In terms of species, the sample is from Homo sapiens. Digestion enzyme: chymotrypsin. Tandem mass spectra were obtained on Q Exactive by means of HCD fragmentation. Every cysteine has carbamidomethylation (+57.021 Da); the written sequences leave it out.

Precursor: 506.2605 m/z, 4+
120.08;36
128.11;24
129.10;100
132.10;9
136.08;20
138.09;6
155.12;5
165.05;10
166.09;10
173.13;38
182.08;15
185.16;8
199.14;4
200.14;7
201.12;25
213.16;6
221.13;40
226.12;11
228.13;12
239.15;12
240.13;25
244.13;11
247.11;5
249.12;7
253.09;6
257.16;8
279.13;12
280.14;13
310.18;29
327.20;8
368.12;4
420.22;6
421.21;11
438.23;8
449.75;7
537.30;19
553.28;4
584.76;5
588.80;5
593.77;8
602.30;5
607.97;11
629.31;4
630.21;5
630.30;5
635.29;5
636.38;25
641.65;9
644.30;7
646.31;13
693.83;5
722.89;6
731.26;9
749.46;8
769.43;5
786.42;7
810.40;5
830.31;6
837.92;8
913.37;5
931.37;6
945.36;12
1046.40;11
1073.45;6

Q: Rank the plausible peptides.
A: VTFDDHDTVDKIVVQKY (confidence 0.99)

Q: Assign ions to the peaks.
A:
mz,ion
120.08,imm(F)
136.08,imm(Y)
173.13,a2+
182.08,y1+
201.12,b2+
310.18,y2+
327.20,int(VVQ)
368.12,int(DDH)
420.22,y3-H2O+
421.21,y3-NH3+
438.23,y3+
537.30,y4+
607.97,y15+++
636.38,y5+
641.65,y16+++
693.83,b12++
722.89,y12++
749.46,y6+
837.92,y14++
913.37,b8-H2O+
931.37,b8+

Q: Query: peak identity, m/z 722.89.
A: The peak at m/z 722.89 comes from y12++, that is, the last 12 residues (HDTVDKIVVQKY), charge 2+.

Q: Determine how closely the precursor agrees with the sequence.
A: The calculated value is m/z 506.2599, and the resulting error is +1.1 ppm.

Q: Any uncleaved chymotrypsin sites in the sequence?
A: 1: after F3.